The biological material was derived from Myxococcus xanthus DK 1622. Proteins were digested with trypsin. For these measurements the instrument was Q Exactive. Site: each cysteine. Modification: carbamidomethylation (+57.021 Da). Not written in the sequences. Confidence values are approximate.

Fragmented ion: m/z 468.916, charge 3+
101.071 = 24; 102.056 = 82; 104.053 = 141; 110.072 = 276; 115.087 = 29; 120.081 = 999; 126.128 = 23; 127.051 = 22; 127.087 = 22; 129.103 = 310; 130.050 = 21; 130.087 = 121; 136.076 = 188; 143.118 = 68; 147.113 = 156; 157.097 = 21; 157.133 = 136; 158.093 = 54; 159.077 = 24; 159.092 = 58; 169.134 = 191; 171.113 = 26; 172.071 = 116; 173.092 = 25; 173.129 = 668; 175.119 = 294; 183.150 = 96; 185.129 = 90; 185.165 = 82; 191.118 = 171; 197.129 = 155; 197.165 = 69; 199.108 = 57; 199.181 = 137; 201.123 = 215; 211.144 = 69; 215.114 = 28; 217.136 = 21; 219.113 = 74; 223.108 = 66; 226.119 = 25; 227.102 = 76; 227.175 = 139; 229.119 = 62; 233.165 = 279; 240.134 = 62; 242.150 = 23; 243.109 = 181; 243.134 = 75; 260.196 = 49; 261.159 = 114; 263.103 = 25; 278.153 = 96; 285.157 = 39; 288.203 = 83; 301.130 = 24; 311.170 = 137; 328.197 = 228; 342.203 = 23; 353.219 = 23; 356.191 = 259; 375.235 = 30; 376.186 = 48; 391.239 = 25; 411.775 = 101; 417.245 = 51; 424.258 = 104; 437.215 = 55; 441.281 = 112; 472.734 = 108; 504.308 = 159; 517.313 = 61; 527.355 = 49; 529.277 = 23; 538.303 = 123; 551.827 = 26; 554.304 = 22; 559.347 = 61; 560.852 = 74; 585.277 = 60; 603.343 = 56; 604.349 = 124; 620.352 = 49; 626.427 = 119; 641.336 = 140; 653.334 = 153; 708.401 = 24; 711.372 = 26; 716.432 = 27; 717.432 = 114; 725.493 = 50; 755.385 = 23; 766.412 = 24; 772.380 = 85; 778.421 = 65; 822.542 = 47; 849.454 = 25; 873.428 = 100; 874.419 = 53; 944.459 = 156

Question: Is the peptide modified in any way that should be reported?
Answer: Modifications to report: none.

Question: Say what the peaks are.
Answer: 175.119: y(1) +R | 288.203: y(2) +I | 417.245: y(3) +E | 554.304: y(4) +H | 641.336: y(5) +S | 772.380: y(6) +M | 873.428: y(7) +T | 437.215: y(7)(2+) | 944.459: y(8) +A | 472.734: y(8)(2+) | 529.277: y(9)(2+) +L | 201.123: b(2) +SL | 158.093: y(1)-NH3 | 173.129: a(2) | 102.056: imm. E | 104.053: imm. M | 110.072: imm. H | 120.081: imm. F

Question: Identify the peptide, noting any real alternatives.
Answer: SLFLATMSHEIR
Confidence: 99%

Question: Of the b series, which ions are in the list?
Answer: b2.